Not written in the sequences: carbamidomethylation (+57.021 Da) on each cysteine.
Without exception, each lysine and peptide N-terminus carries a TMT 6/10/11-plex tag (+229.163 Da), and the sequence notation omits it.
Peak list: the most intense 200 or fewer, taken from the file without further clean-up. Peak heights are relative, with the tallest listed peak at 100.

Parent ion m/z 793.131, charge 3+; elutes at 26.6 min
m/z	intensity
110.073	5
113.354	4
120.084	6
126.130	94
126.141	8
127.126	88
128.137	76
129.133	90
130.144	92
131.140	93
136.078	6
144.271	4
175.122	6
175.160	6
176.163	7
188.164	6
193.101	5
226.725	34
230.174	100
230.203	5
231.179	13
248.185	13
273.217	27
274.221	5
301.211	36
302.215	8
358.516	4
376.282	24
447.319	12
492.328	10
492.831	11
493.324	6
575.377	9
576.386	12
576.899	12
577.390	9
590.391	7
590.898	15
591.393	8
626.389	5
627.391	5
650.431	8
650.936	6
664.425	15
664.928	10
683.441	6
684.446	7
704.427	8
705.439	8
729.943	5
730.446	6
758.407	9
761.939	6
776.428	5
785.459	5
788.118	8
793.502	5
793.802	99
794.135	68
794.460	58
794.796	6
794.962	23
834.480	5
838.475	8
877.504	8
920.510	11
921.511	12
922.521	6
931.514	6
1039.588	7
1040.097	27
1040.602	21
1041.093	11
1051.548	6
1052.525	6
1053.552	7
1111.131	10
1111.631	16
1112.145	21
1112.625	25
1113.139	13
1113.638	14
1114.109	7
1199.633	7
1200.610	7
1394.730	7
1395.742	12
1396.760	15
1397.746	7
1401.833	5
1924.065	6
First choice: APVEKPVFMSEEGAAK
Certainty: 99%
Not ruled out: none found
Formula: C99[13C]12H180N21[15N]3O30S
Calculated monoisotopic mass: 2376.3332 Da
Stretches of unproven order: P2-E4, P6-V7, S10-E11, G13-A14
Matched peaks: 120.084 imm F, 126.130 tag reporter, 127.126 tag reporter, 128.137 tag reporter, 129.133 tag reporter, 130.144 tag reporter, 131.140 tag reporter, 230.174 whole tag, 231.179 whole tag 13C, 273.217 a1, 274.221 a1 13C, 301.211 b1, 302.215 b1 13C, 376.282 y1, 447.319 y2, 492.328 b5^2+, 492.831 b5^2+ 13C, 575.377 y4, 590.391 b7^2+, 626.389 b4, 683.441 internal-PVEK, 704.427 y5, 920.510 y7, 921.511 b13-H2O^2+, 1051.548 y8, 1394.730 y11

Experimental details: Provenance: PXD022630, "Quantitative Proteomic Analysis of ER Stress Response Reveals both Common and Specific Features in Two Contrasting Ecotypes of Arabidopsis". The sample was prepared from Arabidopsis thaliana. The sample: material: whole seedlings. Protease: trypsin. MS instrument: Q Exactive | fragmentation: HCD.